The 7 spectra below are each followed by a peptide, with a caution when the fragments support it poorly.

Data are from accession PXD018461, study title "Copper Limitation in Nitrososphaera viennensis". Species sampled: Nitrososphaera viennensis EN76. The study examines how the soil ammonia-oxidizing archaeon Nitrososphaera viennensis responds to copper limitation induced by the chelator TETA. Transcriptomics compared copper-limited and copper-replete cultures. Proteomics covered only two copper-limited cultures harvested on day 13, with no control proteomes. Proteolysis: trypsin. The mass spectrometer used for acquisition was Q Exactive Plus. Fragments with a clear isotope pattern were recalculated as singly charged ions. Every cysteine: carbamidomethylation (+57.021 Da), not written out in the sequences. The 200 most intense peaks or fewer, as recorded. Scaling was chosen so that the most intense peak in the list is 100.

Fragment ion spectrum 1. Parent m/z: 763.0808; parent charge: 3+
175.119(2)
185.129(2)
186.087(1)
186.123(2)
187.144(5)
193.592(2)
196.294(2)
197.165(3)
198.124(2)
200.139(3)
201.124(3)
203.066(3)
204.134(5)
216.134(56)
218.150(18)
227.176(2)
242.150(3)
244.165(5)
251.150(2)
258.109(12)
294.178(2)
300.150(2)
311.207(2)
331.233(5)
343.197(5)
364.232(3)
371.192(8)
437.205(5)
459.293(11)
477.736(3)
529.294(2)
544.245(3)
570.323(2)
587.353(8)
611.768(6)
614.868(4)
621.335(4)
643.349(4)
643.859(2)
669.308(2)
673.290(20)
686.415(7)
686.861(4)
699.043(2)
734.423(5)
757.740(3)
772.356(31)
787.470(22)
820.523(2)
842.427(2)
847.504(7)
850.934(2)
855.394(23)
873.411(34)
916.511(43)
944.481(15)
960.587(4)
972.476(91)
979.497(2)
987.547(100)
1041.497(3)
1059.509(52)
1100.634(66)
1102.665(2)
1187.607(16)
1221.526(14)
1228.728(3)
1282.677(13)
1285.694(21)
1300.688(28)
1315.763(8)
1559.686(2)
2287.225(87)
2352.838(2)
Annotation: {"218.150": "y2 +AK", "331.233": "y3 +L", "459.293": "y5 +GA", "587.353": "y6 +Q", "294.178": "y6^2+", "686.415": "y7 +V", "787.470": "y8 +T", "916.511": "y9 +E", "987.547": "y10 +A", "1100.634": "y11 +L", "1228.728": "y12 +K", "614.868": "y12^2+", "1315.763": "y13 +S", "544.245": "b5", "673.290": "b6 +E", "772.356": "b7 +V", "873.411": "b8 +T", "437.205": "b8^2+", "972.476": "b9 +V", "1059.509": "b10 +S", "1187.607": "b11 +K", "1300.688": "b12 +L", "850.934": "b16^2+", "200.139": "y2-H2O", "201.124": "y2-NH3", "570.323": "y6-NH3", "855.394": "b8-H2O", "477.736": "b9-H2O^2+", "1041.497": "b10-H2O", "1282.677": "b12-H2O", "842.427": "b16-NH3^2+", "944.481": "a9", "2287.225": "p", "185.129": "internal LA", "186.087": "internal GQ", "198.124": "internal SK-H2O", "203.066": "internal SD", "216.134": "internal SK", "242.150": "internal GAL"}
Interpretation: RGQSDEVTVSKLAETVQGALAK
Posterior probability: 99%
Mods: none; Chemical formula: C96H167N29O35; Calculated mass: 2286.2179 Da; Precursor error: +1.1 ppm; Matched intensity: 84%; From protein: Glucose/ribitol dehydrogenase family protein (sdr-1, A0A060HH82)

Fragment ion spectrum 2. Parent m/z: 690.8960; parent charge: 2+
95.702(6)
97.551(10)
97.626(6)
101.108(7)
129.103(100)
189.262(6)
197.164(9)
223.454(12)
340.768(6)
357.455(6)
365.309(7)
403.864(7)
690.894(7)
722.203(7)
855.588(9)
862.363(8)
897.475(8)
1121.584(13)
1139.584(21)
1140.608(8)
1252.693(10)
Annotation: {"897.475": "y9", "1139.584": "y11 +EI", "1252.693": "y12 +I", "1121.584": "b11", "129.103": "y1-H2O", "101.108": "a1", "690.894": "p^2+"}
Interpretation: KIEIDSAHGGIIK
Posterior probability: 90%
Mods: none; Chemical formula: C61H105N17O19; Calculated mass: 1379.7773 Da; Precursor error: +0.1 ppm; Matched intensity: 61%; From protein: Adenosine 5'-phosphosulfate reductase (NVIE_012560, A0A060HFV9)

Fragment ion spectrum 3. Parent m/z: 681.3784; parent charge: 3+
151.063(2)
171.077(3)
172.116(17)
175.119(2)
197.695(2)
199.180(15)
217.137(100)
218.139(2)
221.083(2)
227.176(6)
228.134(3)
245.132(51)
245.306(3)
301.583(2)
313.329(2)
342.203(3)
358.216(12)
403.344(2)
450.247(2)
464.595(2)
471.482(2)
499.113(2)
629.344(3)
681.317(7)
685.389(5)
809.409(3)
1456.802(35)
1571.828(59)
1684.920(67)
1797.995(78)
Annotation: {"175.119": "y1 +R", "450.247": "y4 +FAG", "685.389": "y12^2+", "1456.802": "y13 +S", "1571.828": "y14 +D", "1684.920": "y15 +I", "1797.995": "y16 +I", "245.132": "b2 +MI", "358.216": "b3 +I", "217.137": "a2", "199.180": "internal II-CO", "227.176": "internal II", "342.203": "internal IID", "218.139": "a2 13C"}
Interpretation: MIIIDSIISLHRAEFAGR
Posterior probability: 90%
Mods: none; Chemical formula: C91H152N26O25S; Calculated mass: 2041.1143 Da; Precursor error: -0.4 ppm; Matched intensity: 88%; From protein: DNA repair and recombination protein RadA (radA2, A0A060HHA7)

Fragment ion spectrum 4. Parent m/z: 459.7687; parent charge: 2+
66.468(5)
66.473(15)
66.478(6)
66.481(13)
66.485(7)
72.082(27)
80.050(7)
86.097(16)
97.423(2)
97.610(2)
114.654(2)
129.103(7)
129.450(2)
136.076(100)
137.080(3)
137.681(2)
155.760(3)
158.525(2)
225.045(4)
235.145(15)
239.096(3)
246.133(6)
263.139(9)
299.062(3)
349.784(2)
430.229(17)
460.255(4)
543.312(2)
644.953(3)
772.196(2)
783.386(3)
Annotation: {"430.229": "y4", "543.312": "y5 +I", "263.139": "b2 +VY", "129.103": "y1-H2O", "235.145": "a2", "72.082": "imm. V", "86.097": "imm. L/I", "136.076": "imm. Y", "137.080": "imm. Y 13C"}
Interpretation: VYIIPADK
Posterior probability: 90%
Mods: none; Chemical formula: C44H71N9O12; Calculated mass: 917.5222 Da; Precursor error: +0.7 ppm; Matched intensity: 67%; From protein: Uncharacterized protein (NVIE_008080, A0A060HIA2)

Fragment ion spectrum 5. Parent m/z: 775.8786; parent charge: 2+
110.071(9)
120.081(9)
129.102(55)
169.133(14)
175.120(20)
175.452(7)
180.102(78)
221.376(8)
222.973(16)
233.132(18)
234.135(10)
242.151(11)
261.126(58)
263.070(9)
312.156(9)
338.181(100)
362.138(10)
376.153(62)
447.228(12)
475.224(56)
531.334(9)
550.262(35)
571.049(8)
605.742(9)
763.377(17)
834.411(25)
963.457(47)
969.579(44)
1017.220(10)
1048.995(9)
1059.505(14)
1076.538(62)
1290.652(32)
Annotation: {"175.120": "y1 +R", "338.181": "y2 +Y", "550.262": "y4 +PD", "763.377": "y6 +NV", "834.411": "y7 +A", "963.457": "y8 +E", "1076.538": "y9 +I", "1290.652": "y11 +DV", "261.126": "b2 +IM(+15.99)", "376.153": "b3 +D", "475.224": "b4 +V", "1059.505": "y9-NH3", "312.156": "b3-CH4SO", "233.132": "a2", "447.228": "a4", "263.070": "internal M(+15.99)D", "362.138": "internal M(+15.99)DV"}
Interpretation: IM(+15.99)DVIEANVPDYR
Posterior probability: 99%
Mods: oxidation on M2; Chemical formula: C67H107N17O23S; Calculated mass: 1549.7446 Da; Precursor error: -1.3 ppm; Matched intensity: 66%; From protein: Alkyl hydroperoxide reductase/thiol specific antioxidant family protein (NVIE_005140, A0A060HH72)

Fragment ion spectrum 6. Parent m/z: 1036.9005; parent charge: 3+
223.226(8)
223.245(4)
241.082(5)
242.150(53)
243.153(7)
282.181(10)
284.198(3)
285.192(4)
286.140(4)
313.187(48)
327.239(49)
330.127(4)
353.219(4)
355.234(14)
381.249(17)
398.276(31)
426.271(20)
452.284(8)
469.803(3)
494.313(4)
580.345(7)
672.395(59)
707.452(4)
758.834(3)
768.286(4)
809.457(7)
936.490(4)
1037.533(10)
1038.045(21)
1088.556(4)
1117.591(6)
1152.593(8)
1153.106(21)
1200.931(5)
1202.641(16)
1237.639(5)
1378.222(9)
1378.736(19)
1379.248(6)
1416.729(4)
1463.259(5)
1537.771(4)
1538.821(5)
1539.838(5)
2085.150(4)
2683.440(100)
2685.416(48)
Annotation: {"672.395": "y6", "809.457": "y7 +H", "2683.440": "y27", "242.150": "b3 +ALG", "355.234": "b4 +I", "426.271": "b5 +A", "707.452": "b8 +PLA", "580.345": "y11-H2O^2+", "327.239": "a4", "398.276": "a5", "282.181": "internal IAP", "284.198": "internal LGI", "353.219": "internal APLA", "381.249": "internal PLAV", "243.153": "b3 13C"}
Interpretation: ALGIAPLAVAGSSLGGHVACELAIAHPEIVSK
Posterior probability: 60%

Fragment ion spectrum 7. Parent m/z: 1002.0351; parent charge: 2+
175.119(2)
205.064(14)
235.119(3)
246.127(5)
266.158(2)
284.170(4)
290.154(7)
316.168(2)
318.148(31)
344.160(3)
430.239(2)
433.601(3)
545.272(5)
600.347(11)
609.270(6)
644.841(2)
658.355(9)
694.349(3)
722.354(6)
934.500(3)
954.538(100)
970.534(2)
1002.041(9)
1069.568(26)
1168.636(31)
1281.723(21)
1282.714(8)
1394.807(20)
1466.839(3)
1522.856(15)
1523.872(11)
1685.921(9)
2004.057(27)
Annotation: {"175.119": "y1 +R", "430.239": "y4 +SPA", "600.347": "y6 +GL", "954.538": "y9 +PKE", "1069.568": "y10 +D", "1168.636": "y11 +V", "1281.723": "y12 +I", "1394.807": "y13 +L", "1522.856": "y15 +GA", "1685.921": "y16 +Y", "205.064": "b2 +M(+15.99)G", "318.148": "b3 +L", "609.270": "b6 +YGA", "722.354": "b7 +L", "934.500": "b9 +IV", "545.272": "b6-CH4SO", "658.355": "b7-CH4SO", "290.154": "a3", "1002.041": "p^2+", "1523.872": "y15 13C"}
Interpretation: M(+15.99)GLYGALIVDPKEGLSPAR
Posterior probability: 99%
Mods: oxidation on M1; Chemical formula: C89H147N23O27S; Calculated mass: 2002.0557 Da; Precursor error: -0.1 ppm; Matched intensity: 83%; From protein: Copper-containing nitrite reductase (NVIE_019250, A0A060HHW1)